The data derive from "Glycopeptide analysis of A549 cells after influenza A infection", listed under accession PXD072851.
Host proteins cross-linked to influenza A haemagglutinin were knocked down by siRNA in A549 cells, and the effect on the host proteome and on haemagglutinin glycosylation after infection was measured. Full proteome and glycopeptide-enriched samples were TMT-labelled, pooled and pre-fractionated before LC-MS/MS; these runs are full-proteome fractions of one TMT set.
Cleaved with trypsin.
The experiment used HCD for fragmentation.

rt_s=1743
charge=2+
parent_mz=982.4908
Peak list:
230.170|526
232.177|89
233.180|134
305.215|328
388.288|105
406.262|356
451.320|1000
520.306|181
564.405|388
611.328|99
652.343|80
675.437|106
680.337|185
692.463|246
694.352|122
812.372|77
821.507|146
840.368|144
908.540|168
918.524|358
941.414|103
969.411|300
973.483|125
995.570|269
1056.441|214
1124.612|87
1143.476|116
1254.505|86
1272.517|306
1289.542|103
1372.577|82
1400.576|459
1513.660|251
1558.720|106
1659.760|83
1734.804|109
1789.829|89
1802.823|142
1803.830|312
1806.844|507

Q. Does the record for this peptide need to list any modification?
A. Yes. Modification list: a TMTpro tag on the N-terminus, carbamidomethylation on C3, carbamidomethylation on C4 and a TMTpro tag on K11.

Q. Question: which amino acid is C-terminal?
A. K, lysine.

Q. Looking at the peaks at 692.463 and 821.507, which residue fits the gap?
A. Gap 129.044: glutamate (E), residue mass 129.043.

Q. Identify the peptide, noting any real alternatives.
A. (tmtpro)-TNC(cam)C(cam)ESSEQIK(tmtpro)
Confidence: 99%

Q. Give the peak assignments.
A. 451.320 = y1; 1400.576 = b9; 564.405 = y2; 406.262 = b1; 305.215 = whole tag; 1272.517 = b8; 969.411 = b5; 995.570 = y6; 1513.660 = b10; 692.463 = y3; 1056.441 = b6; 680.337 = b3; 520.306 = b2; 908.540 = y5; 821.507 = y4; 840.368 = b4; 973.483 = p-H2O^2; 1143.476 = b7; 675.437 = y3-NH3; 1558.720 = y10; 941.414 = a5; 1124.612 = y7; 1254.505 = b8-H2O; 1372.577 = a9; 652.343 = a3; 812.372 = a4